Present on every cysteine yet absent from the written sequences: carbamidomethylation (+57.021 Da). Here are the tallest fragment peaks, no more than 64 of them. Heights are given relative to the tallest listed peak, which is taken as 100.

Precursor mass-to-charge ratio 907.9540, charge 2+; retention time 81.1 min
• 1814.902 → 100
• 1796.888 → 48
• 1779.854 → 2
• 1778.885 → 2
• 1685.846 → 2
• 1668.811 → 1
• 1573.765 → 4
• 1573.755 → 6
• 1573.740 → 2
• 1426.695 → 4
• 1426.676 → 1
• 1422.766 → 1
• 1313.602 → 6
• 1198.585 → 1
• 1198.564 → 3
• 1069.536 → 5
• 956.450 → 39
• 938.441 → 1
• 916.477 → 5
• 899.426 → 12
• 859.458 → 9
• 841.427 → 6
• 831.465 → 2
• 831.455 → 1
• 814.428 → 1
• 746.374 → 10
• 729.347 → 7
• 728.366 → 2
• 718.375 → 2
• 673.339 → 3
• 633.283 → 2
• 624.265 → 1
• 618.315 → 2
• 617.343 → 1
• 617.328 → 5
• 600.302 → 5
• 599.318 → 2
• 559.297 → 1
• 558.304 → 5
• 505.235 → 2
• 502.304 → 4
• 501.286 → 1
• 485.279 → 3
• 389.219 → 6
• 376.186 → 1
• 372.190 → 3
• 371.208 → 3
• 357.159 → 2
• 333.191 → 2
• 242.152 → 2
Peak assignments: y2+ at 333.191, y4+ at 501.286, y5+ at 558.304, y6+ at 673.339, y8+ at 899.426, y9+ at 956.450, y10+ at 1069.536, y11+ at 1198.564, y12+ at 1313.602, y13+ at 1426.676, y14+ at 1573.755, b2+ at 242.152, b3+ at 389.219, b4+ at 502.304, b5+ at 617.328, b6+ at 746.374, b7+ at 859.458, b8+ at 916.477, b15+ at 1668.811, y9-H2O+ at 938.441, b3-H2O+ at 371.208, b3-NH3+ at 372.190, b4-NH3+ at 485.279, b5-H2O+ at 599.318, b5-NH3+ at 600.302, b6-H2O+ at 728.366, b6-NH3+ at 729.347, a6+ at 718.375, a7+ at 831.465, p+ at 1814.902, internal-FLD at 376.186
Proposed sequence: QIFLDELGPEDGPAWK, probability 99%
PTMs: none | Calculated mass: 1813.8887 Da | Precursor error: +2.6 ppm | Backbone bonds with an ion: 12 of 15 | Observed mass: 1813.893 Da

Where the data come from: Protease for the digest: trypsin. The experiment used timsTOF HT as its mass spectrometer.